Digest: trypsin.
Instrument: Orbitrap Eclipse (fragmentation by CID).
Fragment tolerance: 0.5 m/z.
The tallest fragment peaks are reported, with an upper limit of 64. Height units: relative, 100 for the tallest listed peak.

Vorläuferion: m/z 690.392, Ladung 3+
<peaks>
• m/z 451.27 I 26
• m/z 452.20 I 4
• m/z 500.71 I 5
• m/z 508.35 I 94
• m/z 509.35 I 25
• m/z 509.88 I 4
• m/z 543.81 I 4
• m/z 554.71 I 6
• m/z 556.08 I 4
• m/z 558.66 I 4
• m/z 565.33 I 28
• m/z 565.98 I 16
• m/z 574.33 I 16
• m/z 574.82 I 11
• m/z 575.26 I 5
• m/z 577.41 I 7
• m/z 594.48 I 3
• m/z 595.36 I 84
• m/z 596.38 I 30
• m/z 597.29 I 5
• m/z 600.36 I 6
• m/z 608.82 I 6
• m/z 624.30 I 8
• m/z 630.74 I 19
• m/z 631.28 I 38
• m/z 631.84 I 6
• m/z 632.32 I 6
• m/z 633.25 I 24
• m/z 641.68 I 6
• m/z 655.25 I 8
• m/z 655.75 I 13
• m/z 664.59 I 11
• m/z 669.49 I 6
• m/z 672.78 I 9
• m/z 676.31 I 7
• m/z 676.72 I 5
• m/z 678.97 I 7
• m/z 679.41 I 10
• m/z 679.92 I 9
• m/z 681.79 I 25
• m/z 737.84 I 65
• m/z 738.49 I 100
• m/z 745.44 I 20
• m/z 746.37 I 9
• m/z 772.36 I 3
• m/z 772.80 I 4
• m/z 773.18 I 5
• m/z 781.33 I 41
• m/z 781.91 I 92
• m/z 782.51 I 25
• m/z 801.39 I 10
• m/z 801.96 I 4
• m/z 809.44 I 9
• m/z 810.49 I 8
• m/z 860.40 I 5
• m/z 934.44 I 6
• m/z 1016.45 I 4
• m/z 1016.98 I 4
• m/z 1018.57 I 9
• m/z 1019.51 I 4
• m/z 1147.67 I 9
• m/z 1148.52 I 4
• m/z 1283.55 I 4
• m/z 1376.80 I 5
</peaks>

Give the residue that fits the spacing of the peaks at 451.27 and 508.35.
The interval measures 57.08 and matches glycine (G), residue mass 57.02.

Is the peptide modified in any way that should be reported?
Reportable modification: yes; a TMTpro tag on the N-terminus and a TMTpro tag on K14.

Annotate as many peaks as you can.
y1: 451.27
y2: 508.35
y3: 595.36
y5: 809.44
b4: 745.44
b5: 860.40
b7: 1018.57
b7^2: 509.88
b8: 1147.67
b8^2: 574.33
b9^2: 631.28
b11^2: 737.84
b12^2: 781.91
b8-18^2: 565.33
b10-18^2: 679.41
b12-18^2: 772.36
b13-18^2 or b13-17^2: 801.39
y1 isotope: 452.20
y2 isotope: 509.35
y3 isotope: 596.38
b4 isotope: 746.37
b7 isotope: 1019.51
b8 isotope: 1148.52

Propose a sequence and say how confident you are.
(+304.21)-VELVDGTELDVSGK(+304.21) (almost certain, 99%)

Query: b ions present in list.
b4, b5, b7, b8, b9, b11 and b12.

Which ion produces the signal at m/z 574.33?
Peak at m/z 574.33, assigned b8^2: the first 8 residues (VELVDGTE), charge 2+.